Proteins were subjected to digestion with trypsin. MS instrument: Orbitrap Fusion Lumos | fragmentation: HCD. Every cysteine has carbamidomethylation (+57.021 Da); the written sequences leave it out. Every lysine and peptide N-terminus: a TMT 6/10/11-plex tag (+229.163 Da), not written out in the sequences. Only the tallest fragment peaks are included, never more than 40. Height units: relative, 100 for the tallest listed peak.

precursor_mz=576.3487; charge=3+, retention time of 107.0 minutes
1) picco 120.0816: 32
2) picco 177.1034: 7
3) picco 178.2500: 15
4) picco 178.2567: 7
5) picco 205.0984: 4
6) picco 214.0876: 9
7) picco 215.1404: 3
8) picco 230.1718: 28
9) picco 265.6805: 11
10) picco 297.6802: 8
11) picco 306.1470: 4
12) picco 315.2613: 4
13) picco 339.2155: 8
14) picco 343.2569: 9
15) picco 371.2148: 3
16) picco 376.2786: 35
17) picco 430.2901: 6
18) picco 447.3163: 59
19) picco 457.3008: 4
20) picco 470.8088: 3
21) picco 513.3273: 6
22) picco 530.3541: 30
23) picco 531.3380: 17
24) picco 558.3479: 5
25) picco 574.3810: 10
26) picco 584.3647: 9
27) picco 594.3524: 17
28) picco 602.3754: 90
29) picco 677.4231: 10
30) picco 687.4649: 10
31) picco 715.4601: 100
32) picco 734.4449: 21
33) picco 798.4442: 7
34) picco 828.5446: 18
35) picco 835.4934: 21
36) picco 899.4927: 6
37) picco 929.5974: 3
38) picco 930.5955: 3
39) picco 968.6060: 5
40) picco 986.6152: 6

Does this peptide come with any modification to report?
Yes, oxidation on M10.

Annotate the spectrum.
y1 = 376.28 | y2 = 447.32 | y3 = 594.35 | y3^2 = 297.68 | y4^2 = 371.21 | y5 = 798.44 | y6 = 899.49 | b1 = 343.26 | b2 = 430.29 | b3 = 531.34 | b4 = 602.38 | b5 = 715.46 | b6 = 828.54 | b7 = 929.60 | b8 = 986.62 | y3-CH4SO = 530.35 | y3-CH4SO^2 = 265.68 | y4-CH4SO = 677.42 | y4-CH4SO^2 = 339.22 | y5-CH4SO = 734.44 | y6-CH4SO = 835.49 | b3-H2O = 513.33 | b4-H2O = 584.36 | b8-H2O = 968.61 | a1 = 315.26 | a4 = 574.38 | a5 = 687.46 | int GF-CO = 177.10 | int GF = 205.10 | int IT = 215.14 | int TGF = 306.15 | immonium F = 120.08 | tag ion = 230.17 | b7 iso1 = 930.60

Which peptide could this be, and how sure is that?
  ISTALITGFM[Oxidation]AK (99%)

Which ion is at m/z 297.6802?
The peak at m/z 297.6802 comes from y3^2, that is, the last 3 residues (MAK), charge 2+.

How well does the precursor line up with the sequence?
Error +8.0 ppm vs. calculated m/z 576.3441.